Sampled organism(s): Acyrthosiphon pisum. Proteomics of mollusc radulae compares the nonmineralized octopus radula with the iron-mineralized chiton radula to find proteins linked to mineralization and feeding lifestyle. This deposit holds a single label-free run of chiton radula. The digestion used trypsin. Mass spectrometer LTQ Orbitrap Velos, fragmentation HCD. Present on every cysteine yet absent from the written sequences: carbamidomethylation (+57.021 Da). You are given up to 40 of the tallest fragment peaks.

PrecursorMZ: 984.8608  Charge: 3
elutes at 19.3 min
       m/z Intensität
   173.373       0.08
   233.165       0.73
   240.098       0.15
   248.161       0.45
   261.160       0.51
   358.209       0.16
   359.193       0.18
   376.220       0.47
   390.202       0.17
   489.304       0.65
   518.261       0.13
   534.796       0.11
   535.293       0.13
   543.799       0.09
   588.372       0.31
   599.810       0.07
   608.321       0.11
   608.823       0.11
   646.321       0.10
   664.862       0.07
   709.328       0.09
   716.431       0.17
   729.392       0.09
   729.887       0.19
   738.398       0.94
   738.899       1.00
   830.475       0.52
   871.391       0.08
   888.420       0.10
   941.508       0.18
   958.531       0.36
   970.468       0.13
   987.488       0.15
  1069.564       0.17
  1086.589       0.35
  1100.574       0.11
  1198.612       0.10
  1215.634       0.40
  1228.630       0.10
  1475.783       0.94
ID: not identified
Measured neutral mass: 2951.561 Da